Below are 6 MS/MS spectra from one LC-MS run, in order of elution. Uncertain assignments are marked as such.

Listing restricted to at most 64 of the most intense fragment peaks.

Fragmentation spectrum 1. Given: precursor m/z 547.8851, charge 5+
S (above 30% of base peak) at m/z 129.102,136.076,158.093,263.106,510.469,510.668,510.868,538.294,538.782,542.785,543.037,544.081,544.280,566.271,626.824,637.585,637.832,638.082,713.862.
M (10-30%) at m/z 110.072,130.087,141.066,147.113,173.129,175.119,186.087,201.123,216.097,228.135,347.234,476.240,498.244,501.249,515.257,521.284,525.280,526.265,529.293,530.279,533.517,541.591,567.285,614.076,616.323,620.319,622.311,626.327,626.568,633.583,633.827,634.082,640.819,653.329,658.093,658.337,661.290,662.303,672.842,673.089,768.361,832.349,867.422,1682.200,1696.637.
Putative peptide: no reliable match

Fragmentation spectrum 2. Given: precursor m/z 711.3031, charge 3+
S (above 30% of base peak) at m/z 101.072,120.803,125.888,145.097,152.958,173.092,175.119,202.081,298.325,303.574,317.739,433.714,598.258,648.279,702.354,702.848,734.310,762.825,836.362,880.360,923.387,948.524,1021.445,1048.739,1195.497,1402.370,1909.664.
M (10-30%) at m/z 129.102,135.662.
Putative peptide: TANSSFGGSQSSSSGHNNSYR
P(correct): 90%
Backbone bonds with an ion: 8 of 20 | Residues the ladder does not order: T1-A2, G8-Q10, S13-Y20
Identified fragments:
imm Q: 101.072
a2: 145.097
b2: 173.092
y1: 175.119
internal-NS: 202.081
y11 2+: 598.258
y14 2+: 734.310
y15 2+: 762.825
y16 2+: 836.362
y18 2+: 923.387
y9: 1021.445
y11: 1195.497

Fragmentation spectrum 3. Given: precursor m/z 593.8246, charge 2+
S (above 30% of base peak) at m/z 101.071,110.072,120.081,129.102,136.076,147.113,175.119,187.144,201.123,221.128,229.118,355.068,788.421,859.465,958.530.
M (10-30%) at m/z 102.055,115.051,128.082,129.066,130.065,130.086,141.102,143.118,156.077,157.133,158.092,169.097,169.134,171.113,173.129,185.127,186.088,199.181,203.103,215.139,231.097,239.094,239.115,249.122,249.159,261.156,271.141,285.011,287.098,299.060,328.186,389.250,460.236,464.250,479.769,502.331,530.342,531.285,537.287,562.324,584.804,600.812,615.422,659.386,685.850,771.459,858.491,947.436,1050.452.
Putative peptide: DIVAEELK[+114.0429]R
P(correct): 90%
Backbone bonds with an ion: 6 of 8 | Residues the ladder does not order: D1-I2, L7-K8
Identified fragments:
imm E: 102.055
y1-NH3: 158.092
y1: 175.119
a2: 201.123
b2: 229.118
b3: 328.186
y7 2+: 479.769
y3: 530.342
y4: 659.386
y5: 788.421
y6: 859.465
y7: 958.530

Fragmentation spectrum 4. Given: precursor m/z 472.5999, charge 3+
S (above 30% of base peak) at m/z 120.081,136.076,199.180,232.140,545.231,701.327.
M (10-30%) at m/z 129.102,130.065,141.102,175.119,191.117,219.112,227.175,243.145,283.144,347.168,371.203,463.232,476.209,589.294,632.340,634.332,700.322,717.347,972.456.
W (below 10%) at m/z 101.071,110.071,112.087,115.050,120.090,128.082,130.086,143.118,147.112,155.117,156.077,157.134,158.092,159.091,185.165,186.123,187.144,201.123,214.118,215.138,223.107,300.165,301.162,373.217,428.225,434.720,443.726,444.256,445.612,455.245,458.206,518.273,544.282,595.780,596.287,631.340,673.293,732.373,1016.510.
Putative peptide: unidentified

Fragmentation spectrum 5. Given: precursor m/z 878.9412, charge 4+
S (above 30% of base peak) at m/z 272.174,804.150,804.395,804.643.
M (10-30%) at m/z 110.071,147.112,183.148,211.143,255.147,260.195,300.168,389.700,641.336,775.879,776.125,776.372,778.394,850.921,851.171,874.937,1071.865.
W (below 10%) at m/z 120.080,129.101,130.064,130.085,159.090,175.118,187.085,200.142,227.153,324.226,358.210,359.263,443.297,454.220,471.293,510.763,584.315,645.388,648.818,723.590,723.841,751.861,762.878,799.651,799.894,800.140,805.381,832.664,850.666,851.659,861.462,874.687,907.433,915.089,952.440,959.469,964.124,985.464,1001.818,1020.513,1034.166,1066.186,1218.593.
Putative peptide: no confident match

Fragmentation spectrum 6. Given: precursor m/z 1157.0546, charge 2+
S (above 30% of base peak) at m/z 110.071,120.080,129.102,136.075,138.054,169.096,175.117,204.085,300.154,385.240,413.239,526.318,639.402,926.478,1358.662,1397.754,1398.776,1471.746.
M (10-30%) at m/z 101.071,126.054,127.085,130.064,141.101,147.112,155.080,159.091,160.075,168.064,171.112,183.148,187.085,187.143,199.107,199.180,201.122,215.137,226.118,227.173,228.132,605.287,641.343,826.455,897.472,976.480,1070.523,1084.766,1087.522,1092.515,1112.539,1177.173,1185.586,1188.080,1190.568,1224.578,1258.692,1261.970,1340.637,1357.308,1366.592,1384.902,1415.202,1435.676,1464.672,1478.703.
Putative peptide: unknown

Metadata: Sample source (organism): Arabidopsis thaliana. Urea lysis, filter-aided trypsin digestion, K-ε-GG immunoaffinity enrichment of ubiquitinated peptides, label-free; EASY-nLC 1200 C18 115 min gradient, Q Exactive Plus, data-dependent TOP15. Experimental condition: material: seedling; treatment: dexamethasone (DEX); dose: 10 uM; time: 6 h; medium: Murashige and Skoog medium; extract: ubiquitin remnant (K-ε-GG) peptide immunoprecipitation. The digesting enzyme was trypsin. Instrument: Q Exactive Plus, HCD.